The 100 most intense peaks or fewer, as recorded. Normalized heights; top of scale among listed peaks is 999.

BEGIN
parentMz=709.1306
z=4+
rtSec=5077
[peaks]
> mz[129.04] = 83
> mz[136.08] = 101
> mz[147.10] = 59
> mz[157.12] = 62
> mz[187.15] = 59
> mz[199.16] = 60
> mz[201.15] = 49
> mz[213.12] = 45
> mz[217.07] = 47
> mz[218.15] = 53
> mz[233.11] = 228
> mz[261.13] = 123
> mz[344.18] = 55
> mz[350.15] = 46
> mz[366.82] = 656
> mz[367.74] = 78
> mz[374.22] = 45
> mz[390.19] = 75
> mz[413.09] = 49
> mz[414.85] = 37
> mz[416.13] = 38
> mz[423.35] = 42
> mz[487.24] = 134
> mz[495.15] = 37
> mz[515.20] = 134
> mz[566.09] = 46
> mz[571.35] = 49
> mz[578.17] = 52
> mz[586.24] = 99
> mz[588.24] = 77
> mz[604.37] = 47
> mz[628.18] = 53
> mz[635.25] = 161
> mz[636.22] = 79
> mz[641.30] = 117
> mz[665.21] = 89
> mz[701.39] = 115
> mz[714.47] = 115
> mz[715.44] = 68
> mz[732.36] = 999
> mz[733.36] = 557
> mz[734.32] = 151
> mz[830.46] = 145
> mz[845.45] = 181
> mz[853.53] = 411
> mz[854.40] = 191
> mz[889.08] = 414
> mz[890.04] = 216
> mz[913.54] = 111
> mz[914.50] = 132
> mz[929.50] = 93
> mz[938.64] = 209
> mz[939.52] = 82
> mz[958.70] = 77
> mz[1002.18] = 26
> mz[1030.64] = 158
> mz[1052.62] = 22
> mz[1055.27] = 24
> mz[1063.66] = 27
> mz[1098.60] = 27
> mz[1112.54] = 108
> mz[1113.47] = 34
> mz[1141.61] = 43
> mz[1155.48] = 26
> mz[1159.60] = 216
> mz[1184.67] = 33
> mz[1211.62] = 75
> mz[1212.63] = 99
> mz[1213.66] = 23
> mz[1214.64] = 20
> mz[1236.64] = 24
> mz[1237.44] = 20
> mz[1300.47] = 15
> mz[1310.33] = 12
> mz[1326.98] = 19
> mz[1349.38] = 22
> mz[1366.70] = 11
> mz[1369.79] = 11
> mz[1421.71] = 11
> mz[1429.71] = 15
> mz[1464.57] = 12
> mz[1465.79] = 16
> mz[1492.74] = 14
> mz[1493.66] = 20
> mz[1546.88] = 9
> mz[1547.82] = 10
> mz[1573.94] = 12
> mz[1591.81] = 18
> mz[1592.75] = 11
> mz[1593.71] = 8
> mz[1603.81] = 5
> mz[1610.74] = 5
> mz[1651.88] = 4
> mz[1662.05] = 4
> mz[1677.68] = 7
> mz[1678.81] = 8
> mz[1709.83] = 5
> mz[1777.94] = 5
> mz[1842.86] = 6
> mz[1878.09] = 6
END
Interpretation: GNIKDLKDLDVSEYDAVIIPGGFGVAK
Match confidence: 99%
Close rivals: -
Formula: C128H205N31O41 | Intensity explained: 56% | Cleavages seen: 16 of 26
Peak annotations:
y8 732.36
y8^2 366.82
y8 iso1 733.36
b16^2 889.08
b15^2 853.53
b17^2 938.64
y9 845.45
y7 635.25
y5^2 261.13
b6 641.30
b13^2 714.47
b19^3 701.39
b10 1112.54
imm. Y 136.08
b17-18^2 929.50
y1-18 129.04
y7 iso1 636.22
b11 1211.62
y1 147.10
y2 218.15
y6 578.17
y2-17 201.15
b4 413.09
y4 374.22
y9^2 423.35
b10 iso1 1113.47

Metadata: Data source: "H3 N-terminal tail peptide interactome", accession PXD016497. The sample comes from Xenopus laevis. Sample conditions: material: egg extract; extract: biotinylated H3.3 N-terminal tail peptide pull-down, streptavidin beads. The digest was prepared with trypsin. The fragmentation method was HCD, and the measurements were made on Orbitrap Fusion. MS2 resolution: low (0.5 m/z tolerance).